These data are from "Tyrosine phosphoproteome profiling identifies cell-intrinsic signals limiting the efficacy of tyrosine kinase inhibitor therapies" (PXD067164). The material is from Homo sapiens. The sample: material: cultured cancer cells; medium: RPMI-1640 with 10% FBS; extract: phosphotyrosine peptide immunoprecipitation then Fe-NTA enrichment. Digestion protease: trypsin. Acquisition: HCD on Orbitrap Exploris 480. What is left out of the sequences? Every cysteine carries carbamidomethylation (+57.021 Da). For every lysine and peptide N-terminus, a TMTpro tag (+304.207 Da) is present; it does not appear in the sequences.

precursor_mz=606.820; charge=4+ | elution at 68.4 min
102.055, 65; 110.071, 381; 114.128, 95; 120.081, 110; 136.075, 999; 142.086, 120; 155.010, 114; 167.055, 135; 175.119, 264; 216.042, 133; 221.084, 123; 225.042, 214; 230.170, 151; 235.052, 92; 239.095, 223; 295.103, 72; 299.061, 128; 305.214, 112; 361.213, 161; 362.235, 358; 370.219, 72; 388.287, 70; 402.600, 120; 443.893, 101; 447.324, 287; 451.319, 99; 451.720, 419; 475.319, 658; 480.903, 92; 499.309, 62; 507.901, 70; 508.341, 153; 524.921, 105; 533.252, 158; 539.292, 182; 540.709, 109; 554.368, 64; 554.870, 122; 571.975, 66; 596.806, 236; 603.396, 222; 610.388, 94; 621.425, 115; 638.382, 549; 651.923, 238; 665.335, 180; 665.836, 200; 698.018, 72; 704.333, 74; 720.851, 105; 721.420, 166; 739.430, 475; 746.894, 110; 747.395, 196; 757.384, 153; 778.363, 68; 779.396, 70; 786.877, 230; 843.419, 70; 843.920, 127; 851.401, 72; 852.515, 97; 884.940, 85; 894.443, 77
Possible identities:
1. GIYTLNEHDKY(ph)NIR (0.99)
PTMs: phosphorylation on Y11; Monoisotopic mass: 2423.2496 Da; Cleavages seen: 9 of 13; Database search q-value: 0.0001; Organism: Homo sapiens; Neutral mass: 2423.251 Da; Order taken from the database: N6-E7, K10-I13
What each peak is:
175.12 y1
539.29 y5^2
596.81 y6^2
665.34 y7^2
443.89 y7^3
786.88 y9^2
524.92 y9^3
843.42 y10^2
362.24 b1
475.32 b2
638.38 b3
739.43 b4
852.52 b5
720.85 y8-H2O^2
778.36 y9-NH3^2
884.94 y11-H2O^2
721.42 b4-H2O
665.84 b9-NH3^2
447.32 a2
610.39 a3
102.06 immonium E
110.07 immonium H
136.08 immonium Y
216.04 immonium Y(ph)
305.21 tag ion
843.92 y10^2+i